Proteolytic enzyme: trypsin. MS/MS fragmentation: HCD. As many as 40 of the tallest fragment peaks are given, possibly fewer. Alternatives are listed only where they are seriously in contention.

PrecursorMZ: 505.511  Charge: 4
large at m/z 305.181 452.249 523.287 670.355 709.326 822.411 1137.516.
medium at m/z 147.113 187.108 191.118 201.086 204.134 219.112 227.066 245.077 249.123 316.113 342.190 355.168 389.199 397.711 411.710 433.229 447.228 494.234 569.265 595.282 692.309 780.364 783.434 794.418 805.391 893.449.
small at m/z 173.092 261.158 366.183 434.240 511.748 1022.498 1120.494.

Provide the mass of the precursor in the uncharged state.
2018.015 Da = 4 × (m/z − 1.00728).

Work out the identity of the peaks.
147.113 [y1 +K], 204.134 [y2 +G], 305.181 [y3 +T], 452.249 [y4 +F], 523.287 [y5 +A], 670.355 [y6 +F], 783.434 [y7 +I], 494.234 [b5], 595.282 [b6 +T], 709.326 [b7 +N], 355.168 [b7++], 822.411 [b8 +I], 411.710 [b8++], 893.449 [b9 +A], 447.228 [b9++], 1022.498 [b10 +E], 511.748 [b10++], 1137.516 [b11 +D], 569.265 [b11++], 187.108 [y2-NH3], 434.240 [y4-H2O], 805.391 [b8-NH3], 1120.494 [b11-NH3], 794.418 [a8], 173.092 [internal-AT], 191.118 [internal-FA-CO], 201.086 [internal-AE], 219.112 [internal-FA], 227.066 [internal-ED-H2O], 245.077 [internal-ED], 249.123 [internal-FT], 261.158 [internal-IF], 316.113 [internal-AED], 366.183 [internal-FAF]

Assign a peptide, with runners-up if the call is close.
LGDHATNIAEDVIFAFTGK, probability 99%

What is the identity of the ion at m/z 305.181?
Identity of m/z 305.181: y3 - the last 3 residues (TGK), charge 1+.

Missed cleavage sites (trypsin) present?
No missed cleavages.